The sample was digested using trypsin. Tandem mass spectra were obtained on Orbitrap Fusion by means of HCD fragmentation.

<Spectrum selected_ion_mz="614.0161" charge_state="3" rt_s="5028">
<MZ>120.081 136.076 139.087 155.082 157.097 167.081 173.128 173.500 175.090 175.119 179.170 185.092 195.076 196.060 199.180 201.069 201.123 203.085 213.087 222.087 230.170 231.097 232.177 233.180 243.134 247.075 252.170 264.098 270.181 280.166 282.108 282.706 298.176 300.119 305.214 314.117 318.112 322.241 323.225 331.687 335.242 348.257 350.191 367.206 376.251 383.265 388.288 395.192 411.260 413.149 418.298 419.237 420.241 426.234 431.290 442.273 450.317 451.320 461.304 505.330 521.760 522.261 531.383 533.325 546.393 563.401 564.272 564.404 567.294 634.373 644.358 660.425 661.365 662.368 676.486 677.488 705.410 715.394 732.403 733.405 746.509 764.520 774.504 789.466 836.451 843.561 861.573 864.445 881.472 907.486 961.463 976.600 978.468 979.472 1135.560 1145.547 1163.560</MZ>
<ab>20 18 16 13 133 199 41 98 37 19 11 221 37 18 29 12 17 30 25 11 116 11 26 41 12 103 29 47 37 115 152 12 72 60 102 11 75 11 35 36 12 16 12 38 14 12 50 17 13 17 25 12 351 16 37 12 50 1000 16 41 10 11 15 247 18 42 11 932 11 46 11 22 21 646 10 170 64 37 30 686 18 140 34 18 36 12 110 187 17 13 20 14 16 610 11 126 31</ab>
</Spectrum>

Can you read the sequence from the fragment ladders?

Given a precursor m/z of 614.0161 and a charge of 3+, the neutral mass equals 1839.026 Da.

Beginning at water plus a proton (19.018), read the y ions from the C-terminus:
y1 451.320: +432.302 = K(+304.21)
y2 564.404: +113.084 = L/I
y3 677.488: +113.084 = L/I
y4 764.520: +87.032 = S
y5 861.573: +97.053 = P
y6 976.600: +115.027 = D
From the final y ion to the whole peptide (MH+): 863.43 = residues left unassigned

We read the b series from the N-terminus, starting from a proton (1.007):
b1 420.241: +419.234 = D with the terminal +304.21
b2 533.325: +113.084 = L/I
b3 662.368: +129.043 = E
b4 733.405: +71.037 = A
b5 864.445: +131.040 = M
b6 979.472: +115.027 = D
b8 1163.560: +184.088 = a gap that could be P + S
From the end of the b ladder to the whole peptide (MH+, less water): 658.46 = residues left unassigned

Match = (tmtpro)-DIEAMDPSILK(tmtpro), mass (calc.) = 1839.031 Da. The ladders do not distinguish L from I.

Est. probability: 0.99
Fragment matches: 157.097: internal PS-CO, 167.081: internal PS-H2O, 173.128: internal SI-CO, 175.090: internal AM-CO, 185.092: internal PS, 201.123: internal SI, 203.085: internal AM, 213.087: internal DP, 243.134: internal IE, 247.075: internal MD, 280.166: internal PSI-H2O, 282.108: internal DPS-H2O, 282.706: y2++, 298.176: internal PSI, 300.119: internal DPS, 305.214: tag ion, 318.112: internal AMD, 411.260: internal PSIL, 420.241: b1+, 431.290: y5++, 451.320: y1+, 505.330: a2+, 533.325: b2+, 546.393: y2-H2O+, 564.404: y2+, 634.373: a3+, 644.358: b3-H2O+, 662.368: b3+, 677.488: y3+, 705.410: a4+, 715.394: b4-H2O+, 733.405: b4+, 746.509: y4-H2O+, 764.520: y4+, 836.451: a5+, 843.561: y5-H2O+, 861.573: y5+, 864.445: b5+, 961.463: b6-H2O+, 976.600: y6+, 979.472: b6+, 1135.560: a8+, 1145.547: b8-H2O+, 1163.560: b8+